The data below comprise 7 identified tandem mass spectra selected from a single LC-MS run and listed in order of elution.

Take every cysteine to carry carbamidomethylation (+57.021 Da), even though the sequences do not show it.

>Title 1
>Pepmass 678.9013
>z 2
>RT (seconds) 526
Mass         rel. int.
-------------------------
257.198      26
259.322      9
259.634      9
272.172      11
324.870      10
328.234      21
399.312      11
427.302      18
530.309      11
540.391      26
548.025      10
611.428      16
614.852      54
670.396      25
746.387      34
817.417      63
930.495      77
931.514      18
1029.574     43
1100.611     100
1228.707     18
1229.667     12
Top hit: KKAVLASEQNLR, probability 99%
Precursor mass error: -0.3 ppm
Residues the ladder does not order: S7-E8, Q9-R12
Fragment annotation: y10 at 1100.611, y8 at 930.495, y7 at 817.417, y11++ at 614.852, y9 at 1029.574, y6 at 746.387, b5 at 540.391, b2 at 257.198, precursor-NH3++ at 670.396, b3 at 328.234, b4 at 427.302, y11 at 1228.707, b6 at 611.428, y4 at 530.309, a4 at 399.312

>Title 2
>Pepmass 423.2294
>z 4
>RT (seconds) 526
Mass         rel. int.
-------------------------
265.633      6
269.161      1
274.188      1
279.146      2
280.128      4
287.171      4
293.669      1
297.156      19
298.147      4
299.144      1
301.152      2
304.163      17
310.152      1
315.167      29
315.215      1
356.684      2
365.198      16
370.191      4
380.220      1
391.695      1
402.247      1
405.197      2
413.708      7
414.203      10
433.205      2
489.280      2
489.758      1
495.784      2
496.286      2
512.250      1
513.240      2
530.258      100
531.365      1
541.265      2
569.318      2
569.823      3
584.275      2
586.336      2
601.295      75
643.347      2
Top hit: GHPLLGHPHASPSQVR, probability 90%
Precursor mass error: +1.5 ppm
Residues the ladder does not order: G1-L4, L5-H7, P8-S11, V15-R16
Fragment annotation: y4 at 489.280, y12++ at 643.347, y5 at 586.336, y3 at 402.247, y2 at 274.188, y5++ at 293.669, y9++ at 489.758

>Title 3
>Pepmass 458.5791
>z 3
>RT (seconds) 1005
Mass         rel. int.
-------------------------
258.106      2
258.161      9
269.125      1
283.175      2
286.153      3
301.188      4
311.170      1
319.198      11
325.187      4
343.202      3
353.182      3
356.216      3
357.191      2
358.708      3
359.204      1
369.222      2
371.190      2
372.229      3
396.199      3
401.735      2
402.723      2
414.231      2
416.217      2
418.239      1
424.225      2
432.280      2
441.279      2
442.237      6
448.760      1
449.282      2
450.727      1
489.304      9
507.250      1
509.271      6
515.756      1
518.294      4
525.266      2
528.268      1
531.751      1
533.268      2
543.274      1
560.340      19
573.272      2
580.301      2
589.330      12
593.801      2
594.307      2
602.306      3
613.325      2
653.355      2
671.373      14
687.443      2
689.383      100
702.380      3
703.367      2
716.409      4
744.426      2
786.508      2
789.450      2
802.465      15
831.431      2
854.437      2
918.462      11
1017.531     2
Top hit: AVWVSDGENLKR, probability 90%
Precursor mass error: +4.0 ppm
Residues the ladder does not order: A1-V2, G7-R12
Fragment annotation: y8 at 918.462, y9++ at 509.271, y6 at 716.409, y10++ at 602.306, y6++ at 358.708, y10-NH3++ iso1 at 594.307, y10-NH3++ at 593.801, y7 at 831.431, b3 at 357.191, y9 at 1017.531, y7++ at 416.217, y8-H2O++ at 450.727
Likely also present: LIEAGIATK/2 at m/z 458.28, with y3 at 319.198, b3 at 356.216, y4 at 432.280, y5 at 489.304, y6 at 560.340, y7 at 689.383, y8 at 802.465

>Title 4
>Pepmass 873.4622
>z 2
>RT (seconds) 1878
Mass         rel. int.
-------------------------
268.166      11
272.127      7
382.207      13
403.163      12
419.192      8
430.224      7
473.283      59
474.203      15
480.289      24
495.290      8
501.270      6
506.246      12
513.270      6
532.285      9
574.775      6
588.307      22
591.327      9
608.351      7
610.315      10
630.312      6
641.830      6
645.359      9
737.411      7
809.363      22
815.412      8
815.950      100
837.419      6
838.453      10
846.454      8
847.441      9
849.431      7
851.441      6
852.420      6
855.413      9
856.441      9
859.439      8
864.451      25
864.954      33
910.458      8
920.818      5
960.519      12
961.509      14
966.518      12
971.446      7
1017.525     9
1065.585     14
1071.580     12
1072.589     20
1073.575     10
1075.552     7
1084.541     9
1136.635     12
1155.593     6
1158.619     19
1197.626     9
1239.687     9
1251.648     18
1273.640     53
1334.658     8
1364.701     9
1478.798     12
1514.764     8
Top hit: DVGFLLIERDDALGGR, probability 99%
Precursor mass error: -0.5 ppm
Residues the ladder does not order: V2-G3, I7-E8, R9-D10, A12-G14, G15-R16
Fragment annotation: y15++ at 815.950, y5 at 473.283, b11 at 1273.640, precursor-NH3++ at 864.954, precursor-H2O++ at 864.451, y6 at 588.307, b10 at 1158.619, y10-NH3 at 1084.541, b6 at 645.359, y11-NH3 at 1197.626, b5 at 532.285, y8 at 859.439, b4 at 419.192, b14 at 1514.764, b3 at 272.127, y8++ at 430.224, y9-NH3 at 971.446

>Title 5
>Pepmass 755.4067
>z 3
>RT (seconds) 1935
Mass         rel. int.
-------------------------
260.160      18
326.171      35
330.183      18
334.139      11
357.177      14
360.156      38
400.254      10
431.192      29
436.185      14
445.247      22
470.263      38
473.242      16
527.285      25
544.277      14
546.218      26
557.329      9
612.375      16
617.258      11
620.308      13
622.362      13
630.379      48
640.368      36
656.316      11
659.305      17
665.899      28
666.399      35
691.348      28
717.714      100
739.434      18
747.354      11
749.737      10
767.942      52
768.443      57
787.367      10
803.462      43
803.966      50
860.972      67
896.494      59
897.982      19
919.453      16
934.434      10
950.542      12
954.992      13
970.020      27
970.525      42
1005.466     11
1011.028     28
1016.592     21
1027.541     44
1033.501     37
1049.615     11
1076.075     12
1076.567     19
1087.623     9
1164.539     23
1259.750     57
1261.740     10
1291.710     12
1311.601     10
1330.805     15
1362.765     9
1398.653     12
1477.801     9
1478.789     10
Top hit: LPDFADAGFAPLVQRPVPEPK, probability 99%
Precursor mass error: -0.8 ppm
Residues the ladder does not order: P11-L12, Q14-V17, P18-E19, P20-K21
Fragment annotation: y20+++ at 717.714, y16++ at 860.972, y17++ at 896.494, y14++ iso1 at 768.443, y11 at 1259.750, y14++ at 767.942, y15++ iso1 at 803.966, y11++ at 630.379, y19++ at 1027.541, y15++ at 803.462, y18++ iso1 at 970.525, PDF internal at 360.156, y4 at 470.263, b3 at 326.171, y12++ iso1 at 666.399, PDFA internal at 431.192, y12++ at 665.899, b19++ at 1011.028, y18++ at 970.020, PDFAD internal at 546.218, a4 at 445.247, b17++ at 897.982, y13++ at 739.434, b6 at 659.305, b4 at 473.242, b5 at 544.277, y20++ at 1076.075, y8 at 950.542, b10 at 1005.466, y9 at 1049.615, DFA internal at 334.139, PDFADA internal at 617.258, precursor-NH3+++ at 749.737, b8 at 787.367, b9 at 934.434
Likely also present: ISFMNDIAALCEK/2 at m/z 756.36, with y3 at 436.185, y5 at 620.308, y6 at 691.348, y8 at 919.453, y9 at 1033.501, y10 at 1164.539

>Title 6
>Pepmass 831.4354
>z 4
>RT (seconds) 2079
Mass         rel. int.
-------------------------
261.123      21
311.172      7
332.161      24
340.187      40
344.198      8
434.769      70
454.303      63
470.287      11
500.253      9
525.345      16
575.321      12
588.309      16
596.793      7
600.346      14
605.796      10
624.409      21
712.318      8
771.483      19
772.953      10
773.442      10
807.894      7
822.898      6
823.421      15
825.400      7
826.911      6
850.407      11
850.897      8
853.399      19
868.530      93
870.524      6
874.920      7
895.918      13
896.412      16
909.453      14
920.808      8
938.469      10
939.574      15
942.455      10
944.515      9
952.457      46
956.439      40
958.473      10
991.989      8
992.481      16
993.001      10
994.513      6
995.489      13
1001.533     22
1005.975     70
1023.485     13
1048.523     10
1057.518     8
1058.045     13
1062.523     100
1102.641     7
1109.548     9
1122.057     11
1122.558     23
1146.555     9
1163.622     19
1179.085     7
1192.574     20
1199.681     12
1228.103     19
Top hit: VLLVEHDGMGPGYEHGGYVLPYAPFVAPPLK, probability 90%
Precursor mass error: +6.9 ppm
Residues the ladder does not order: V1-M9, G10-G17, P28-K31
Fragment annotation: b20++ at 1062.523, y8 at 868.530, y8++ at 434.769, b19++ at 1005.975, y4 at 454.303, b18++ at 956.439, PYA internal at 332.161, y6 at 624.409, PY internal at 261.123, b22++ at 1192.574, b23++ at 1228.103, y7 at 771.483, y5 at 525.345, y9 at 939.574, y11++ at 600.346, y11 at 1199.681, y9++ at 470.287, PFV internal at 344.198, y10 at 1102.641, b17++ at 874.920, b9 at 994.513

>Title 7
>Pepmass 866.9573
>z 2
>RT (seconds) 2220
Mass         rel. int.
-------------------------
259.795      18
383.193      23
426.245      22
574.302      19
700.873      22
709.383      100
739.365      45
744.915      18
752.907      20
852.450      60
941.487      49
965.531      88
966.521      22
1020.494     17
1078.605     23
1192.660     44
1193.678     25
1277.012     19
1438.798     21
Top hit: DISPQNILISFDGSVK, probability 90%
Precursor mass error: -2.5 ppm
Residues the ladder does not order: D1-I2, P4-Q5, S10-K16
Fragment annotation: y13++ at 709.383, y9 at 965.531, y8 at 852.450, y7 at 739.365, y11 at 1192.660, y10 at 1078.605, y13-NH3++ at 700.873, y14++ at 752.907

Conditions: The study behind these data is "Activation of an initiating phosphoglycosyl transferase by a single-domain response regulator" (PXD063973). Sample species: Myxococcus xanthus DK 1622. Conditions of this sample: strain: DK1622 background; material: cells. Enzyme: trypsin. For these measurements the instrument was Orbitrap Exploris 480 and fragmentation was done by HCD.